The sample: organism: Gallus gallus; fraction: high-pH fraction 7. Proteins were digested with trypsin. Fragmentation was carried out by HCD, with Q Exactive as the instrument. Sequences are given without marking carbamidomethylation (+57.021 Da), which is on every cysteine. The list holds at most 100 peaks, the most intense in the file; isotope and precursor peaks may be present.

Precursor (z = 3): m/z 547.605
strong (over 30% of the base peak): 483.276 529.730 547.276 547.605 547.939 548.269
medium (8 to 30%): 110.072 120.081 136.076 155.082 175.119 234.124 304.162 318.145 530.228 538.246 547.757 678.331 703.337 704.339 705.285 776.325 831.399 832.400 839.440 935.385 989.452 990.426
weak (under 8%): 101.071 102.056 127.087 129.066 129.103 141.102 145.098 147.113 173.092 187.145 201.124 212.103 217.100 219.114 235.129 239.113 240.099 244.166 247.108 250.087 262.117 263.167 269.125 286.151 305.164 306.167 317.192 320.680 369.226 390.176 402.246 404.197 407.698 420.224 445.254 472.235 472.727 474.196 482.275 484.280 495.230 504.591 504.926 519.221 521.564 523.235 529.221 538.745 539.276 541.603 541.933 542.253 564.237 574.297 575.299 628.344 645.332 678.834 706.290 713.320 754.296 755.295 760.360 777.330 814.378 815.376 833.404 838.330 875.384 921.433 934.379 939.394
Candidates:
  ERPSVESSEDRPPR (0.90)
Molecular formula: C66H109N23O26; Monoisotopic mass: 1639.7914 Da; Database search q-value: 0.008; Species: Gallus gallus
Annotation: y1 (175.119); y3 (369.226); y4^2 (263.167); y5^2 (320.680); y8^2 (472.235); y12^2 (678.331); y13^3 (504.591); b2 (286.151); b2-NH3 (269.125); a1 (102.056); precursor-H2O^3 (541.603); precursor-NH3^3 (541.933); precursor^3 (547.605); y13^3 iso1 (504.926); precursor^3 iso1 (547.939); precursor^3 iso2 (548.269); y12^2 iso1 (678.834)